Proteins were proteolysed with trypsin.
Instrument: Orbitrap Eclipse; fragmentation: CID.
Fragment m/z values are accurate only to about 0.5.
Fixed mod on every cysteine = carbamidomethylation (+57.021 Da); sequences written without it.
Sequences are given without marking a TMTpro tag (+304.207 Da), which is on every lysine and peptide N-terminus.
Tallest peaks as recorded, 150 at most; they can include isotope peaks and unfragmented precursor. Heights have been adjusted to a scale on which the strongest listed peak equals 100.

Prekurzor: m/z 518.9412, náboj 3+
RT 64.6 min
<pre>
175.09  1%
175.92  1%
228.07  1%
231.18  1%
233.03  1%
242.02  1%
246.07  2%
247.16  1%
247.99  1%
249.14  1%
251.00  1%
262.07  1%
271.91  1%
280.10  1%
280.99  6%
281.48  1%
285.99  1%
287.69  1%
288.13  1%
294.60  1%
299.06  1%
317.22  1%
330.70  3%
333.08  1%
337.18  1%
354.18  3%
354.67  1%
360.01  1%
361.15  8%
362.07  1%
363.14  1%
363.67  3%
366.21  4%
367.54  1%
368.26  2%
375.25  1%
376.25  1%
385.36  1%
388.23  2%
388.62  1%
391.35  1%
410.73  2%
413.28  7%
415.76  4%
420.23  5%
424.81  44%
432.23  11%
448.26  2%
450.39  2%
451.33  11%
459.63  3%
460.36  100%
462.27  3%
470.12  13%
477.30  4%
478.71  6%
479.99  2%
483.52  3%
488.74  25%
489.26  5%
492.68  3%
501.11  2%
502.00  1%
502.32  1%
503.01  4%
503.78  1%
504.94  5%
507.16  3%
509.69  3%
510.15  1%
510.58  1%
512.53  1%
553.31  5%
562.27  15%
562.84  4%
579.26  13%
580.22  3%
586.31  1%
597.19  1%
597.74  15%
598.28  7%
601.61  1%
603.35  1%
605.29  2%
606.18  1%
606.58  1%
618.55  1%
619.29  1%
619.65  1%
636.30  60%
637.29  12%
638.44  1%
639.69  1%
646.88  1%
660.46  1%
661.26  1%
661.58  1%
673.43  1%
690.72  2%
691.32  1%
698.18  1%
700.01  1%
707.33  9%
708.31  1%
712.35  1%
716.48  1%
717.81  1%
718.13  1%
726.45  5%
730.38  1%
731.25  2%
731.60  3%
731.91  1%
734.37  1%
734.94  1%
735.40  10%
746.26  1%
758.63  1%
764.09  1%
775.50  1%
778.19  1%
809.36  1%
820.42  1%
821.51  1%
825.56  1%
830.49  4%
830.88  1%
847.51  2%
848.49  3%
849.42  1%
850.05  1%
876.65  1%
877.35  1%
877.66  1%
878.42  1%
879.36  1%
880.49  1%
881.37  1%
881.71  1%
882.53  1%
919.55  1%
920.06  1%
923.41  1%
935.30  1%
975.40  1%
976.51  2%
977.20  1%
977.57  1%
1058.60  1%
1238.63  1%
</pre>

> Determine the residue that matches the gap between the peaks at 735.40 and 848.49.
The step is 113.09; leucine or isoleucine (L/I) has residue mass 113.08 and matches it.

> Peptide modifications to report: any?
Nope.

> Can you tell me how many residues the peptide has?
The peptide is 12 residues long.

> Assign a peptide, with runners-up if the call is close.
ETAELAGFADAR (0.99)

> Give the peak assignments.
246.07 (y2); 354.18 (y7++); 361.15 (y3); 362.07 (y3 13C); 410.73 (y8++); 424.81 (b5++); 432.23 (y4); 451.33 (b6-H2O++); 460.36 (b6++); 488.74 (b7++); 562.27 (b8++ or y5-NH3); 579.26 (y5); 580.22 (y5 13C); 597.74 (b9++); 636.30 (y6); 637.29 (y6 13C); 707.33 (y7); 708.31 (y7 13C); 735.40 (b4); 830.49 (b5-H2O); 848.49 (b5); 849.42 (b5 13C); 976.51 (b7)

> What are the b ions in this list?
b4, b5, b6, b7 and b9.

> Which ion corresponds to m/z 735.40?
Peak at m/z 735.40, assigned b4: the first 4 residues (ETAE), charge 1+.